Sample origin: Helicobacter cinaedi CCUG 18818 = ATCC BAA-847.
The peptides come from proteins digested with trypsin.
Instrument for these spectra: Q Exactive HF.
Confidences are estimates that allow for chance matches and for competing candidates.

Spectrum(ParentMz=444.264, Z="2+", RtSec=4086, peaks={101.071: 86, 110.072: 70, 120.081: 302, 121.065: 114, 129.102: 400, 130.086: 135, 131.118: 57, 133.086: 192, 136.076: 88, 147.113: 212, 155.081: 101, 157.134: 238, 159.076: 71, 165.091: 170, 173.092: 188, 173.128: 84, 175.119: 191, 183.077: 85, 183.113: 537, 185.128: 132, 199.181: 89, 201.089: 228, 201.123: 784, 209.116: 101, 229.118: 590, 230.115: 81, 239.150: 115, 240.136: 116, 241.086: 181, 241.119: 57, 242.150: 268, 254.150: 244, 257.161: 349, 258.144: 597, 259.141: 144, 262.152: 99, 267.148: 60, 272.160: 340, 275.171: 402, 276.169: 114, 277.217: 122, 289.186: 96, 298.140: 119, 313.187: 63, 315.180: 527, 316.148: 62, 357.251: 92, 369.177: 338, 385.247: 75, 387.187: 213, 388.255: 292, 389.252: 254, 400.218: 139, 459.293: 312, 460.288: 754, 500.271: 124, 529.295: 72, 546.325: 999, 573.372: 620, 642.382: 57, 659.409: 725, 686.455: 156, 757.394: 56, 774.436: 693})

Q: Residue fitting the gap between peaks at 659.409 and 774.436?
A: A gap of 115.027 fits aspartate (D), residue mass 115.027.

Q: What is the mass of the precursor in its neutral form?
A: (m/z − 1.00728) × 2 = 886.513 Da.

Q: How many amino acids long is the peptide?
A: The peptide is 8 residues long.

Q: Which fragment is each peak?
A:
147.113 y1 +K
275.171 y2 +Q
388.255 y3 +L
459.293 y4 +A
546.325 y5 +S
659.409 y6 +I
774.436 y7 +D
229.118 b2 +LD
500.271 b5 +ISA
129.102 y1-H2O
130.086 y1-NH3
257.161 y2-H2O
258.144 y2-NH3
529.295 y5-NH3
642.382 y6-NH3
201.123 a2
254.150 int. ISA-H2O
272.160 int. ISA
298.140 int. DIS-H2O
313.187 int. ALQ
316.148 int. DIS
385.247 int. ISAL
387.187 int. DISA
400.218 int. SALQ
101.071 Q immonium

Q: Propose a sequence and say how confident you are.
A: LDISALQK (99%)
Probable second peptide in the scan: EAILAITR (2+, m/z 443.77): y1 175.119, b2 201.089, y2 276.169, y3 389.252, y4 460.288, y5 573.372, y6 686.455